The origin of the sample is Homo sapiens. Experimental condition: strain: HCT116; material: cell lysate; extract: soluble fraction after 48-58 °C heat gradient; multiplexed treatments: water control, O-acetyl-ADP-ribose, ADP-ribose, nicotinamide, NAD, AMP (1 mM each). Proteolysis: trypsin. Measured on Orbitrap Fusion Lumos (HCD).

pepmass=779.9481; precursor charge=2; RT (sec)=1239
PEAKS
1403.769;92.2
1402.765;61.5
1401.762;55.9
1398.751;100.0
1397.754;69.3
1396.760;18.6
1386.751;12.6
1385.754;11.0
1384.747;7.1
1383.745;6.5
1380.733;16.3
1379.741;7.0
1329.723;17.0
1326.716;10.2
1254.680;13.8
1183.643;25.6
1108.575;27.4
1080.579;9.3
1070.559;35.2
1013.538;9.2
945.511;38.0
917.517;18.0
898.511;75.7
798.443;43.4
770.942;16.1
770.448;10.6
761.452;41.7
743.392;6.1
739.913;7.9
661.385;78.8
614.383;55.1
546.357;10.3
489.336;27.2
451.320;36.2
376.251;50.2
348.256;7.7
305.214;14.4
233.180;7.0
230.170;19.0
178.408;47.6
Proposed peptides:
  (tmtpro)-AIGDHFYK(tmtpro) (very strong)
Modifications: a TMTpro tag on the N-terminus and a TMTpro tag on K8
Chemical formula: C61[13C]14H113N13[15N]4O18
Calculated mass: 1557.8801 Da
Explained intensity: 52%
Bond coverage: 7 of 7
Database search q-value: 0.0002
Source protein: Protein phosphatase 1G (PPM1G, O15355)
Location: 399-406
Organism: Homo sapiens
Stretches of unproven order: none
Annotation:
* 305.214 = tag ion
* 348.256 = a1
* 376.251 = b1
* 451.320 = y1
* 489.336 = b2
* 546.357 = b3
* 614.383 = y2
* 661.385 = b4
* 761.452 = y3
* 770.448 = a5
* 770.942 = precursor-H2O²⁺
* 798.443 = b5
* 898.511 = y4
* 917.517 = a6
* 945.511 = b6
* 1013.538 = y5
* 1070.559 = y6
* 1080.579 = a7
* 1108.575 = b7
* 1183.643 = y7